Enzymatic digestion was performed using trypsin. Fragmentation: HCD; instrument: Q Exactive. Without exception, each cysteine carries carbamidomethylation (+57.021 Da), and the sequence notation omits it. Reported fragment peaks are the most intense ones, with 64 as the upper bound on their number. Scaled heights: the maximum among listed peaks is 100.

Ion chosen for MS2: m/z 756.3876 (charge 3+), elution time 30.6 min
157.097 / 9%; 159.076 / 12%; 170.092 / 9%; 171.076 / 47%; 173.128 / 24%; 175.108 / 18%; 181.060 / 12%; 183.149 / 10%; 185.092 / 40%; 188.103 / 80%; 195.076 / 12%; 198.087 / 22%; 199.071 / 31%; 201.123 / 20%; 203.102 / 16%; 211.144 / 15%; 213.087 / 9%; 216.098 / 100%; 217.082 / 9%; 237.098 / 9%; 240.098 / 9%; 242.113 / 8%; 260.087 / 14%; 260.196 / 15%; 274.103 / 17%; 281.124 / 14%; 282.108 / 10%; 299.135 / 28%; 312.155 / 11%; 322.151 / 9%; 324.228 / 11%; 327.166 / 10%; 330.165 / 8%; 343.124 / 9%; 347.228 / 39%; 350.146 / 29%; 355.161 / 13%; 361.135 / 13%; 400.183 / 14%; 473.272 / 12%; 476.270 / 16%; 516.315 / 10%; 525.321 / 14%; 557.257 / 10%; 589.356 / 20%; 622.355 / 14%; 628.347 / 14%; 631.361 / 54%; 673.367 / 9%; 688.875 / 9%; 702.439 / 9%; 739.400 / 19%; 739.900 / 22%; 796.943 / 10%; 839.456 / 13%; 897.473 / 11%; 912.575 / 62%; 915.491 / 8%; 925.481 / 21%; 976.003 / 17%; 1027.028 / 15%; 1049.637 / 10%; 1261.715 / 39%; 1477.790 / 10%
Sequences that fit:
- NTTTGDSLTDPDHPLILESLK (99%)
Elemental formula: C97H159N25O37; Calculated mass: 2266.1329 Da
Peak labels:
159.076  int(TG)
173.128  int(SL-CO)
175.108  int(TT-CO)
183.149  int(PL-CO)
185.092  int(DP-CO)
188.103  a2
198.087  b2-H2O
199.071  b2-NH3
201.123  int(SL)
203.102  int(TT)
211.144  int(PL)
213.087  int(DP)
216.098  b2
217.082  int(TD)
260.087  int(GDS)
260.196  y2
274.103  int(TGD)
299.135  b3-H2O
312.155  int(LTD-H2O)
324.228  int(PLI)
330.165  int(LTD)
347.228  y3
350.146  int(PDH)
361.135  int(TGDS)
400.183  b4-H2O
476.270  y4
516.315  y9-H2O^2
525.321  y9^2
589.356  y5
622.355  y11-H2O^2
631.361  y11^2
673.367  int(PDHPLI)
688.875  y12^2
702.439  y6
739.400  y13^2
739.900  y13^2 13C
839.456  y15^2
912.575  y8
925.481  y17^2
976.003  y18^2
1049.637  y9
1261.715  y11
1477.790  y13